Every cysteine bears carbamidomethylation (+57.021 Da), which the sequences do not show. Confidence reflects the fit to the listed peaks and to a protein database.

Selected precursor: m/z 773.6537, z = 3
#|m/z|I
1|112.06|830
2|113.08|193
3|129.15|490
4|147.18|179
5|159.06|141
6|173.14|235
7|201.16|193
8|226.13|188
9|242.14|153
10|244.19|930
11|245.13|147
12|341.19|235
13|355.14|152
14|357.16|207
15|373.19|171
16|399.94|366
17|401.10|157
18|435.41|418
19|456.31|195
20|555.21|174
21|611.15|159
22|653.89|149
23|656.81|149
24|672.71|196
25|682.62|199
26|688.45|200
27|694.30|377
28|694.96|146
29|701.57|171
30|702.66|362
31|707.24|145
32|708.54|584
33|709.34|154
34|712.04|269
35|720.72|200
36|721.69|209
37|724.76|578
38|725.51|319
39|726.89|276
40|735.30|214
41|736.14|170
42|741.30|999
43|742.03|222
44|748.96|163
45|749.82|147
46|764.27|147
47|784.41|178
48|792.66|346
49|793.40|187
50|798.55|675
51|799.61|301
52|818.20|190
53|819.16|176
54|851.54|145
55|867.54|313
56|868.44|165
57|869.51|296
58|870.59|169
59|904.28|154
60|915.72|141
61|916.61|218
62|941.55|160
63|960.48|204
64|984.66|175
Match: AST(ph)DNS(ph)PSSKAEDAPAKEEPK, 55%; or AS(ph)TDNS(ph)PSSKAEDAPAKEEPK, 15%; or ASTDNS(ph)PS(ph)SKAEDAPAKEEPK, 15%; or ASTDNS(ph)PSS(ph)KAEDAPAKEEPK, 5%
These differ only in where the modification sits.
Protein: Neuromodulin (GAP43, P17677)
Annotated peaks, assuming the first: {"129.15": "y1-H2O", "147.18": "y1", "159.06": "b2", "226.13": "y2-H2O", "242.14": "b3-H3PO4", "244.19": "y2", "355.14": "y3-H2O", "357.16": "b4-H3PO4", "373.19": "y3", "399.94": "y7(2+)", "435.41": "y8(2+)", "656.81": "y12(2+)", "701.57": "y6", "741.30": "precursor-H3PO4(3+)", "792.66": "y15(2+)", "798.55": "y7", "799.61": "y7 iso1", "851.54": "y8-H2O", "869.51": "y8", "870.59": "y8 iso1", "941.55": "y18-H3PO4(2+)", "984.66": "y9"}

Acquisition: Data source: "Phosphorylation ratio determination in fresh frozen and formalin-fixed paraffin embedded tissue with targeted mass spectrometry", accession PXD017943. Organism of origin: Homo sapiens. The sample: material: fresh frozen brain tissue; clinical group: normal brain. Spectra from Orbitrap Fusion Lumos. Fragment tolerance: 0.5 m/z.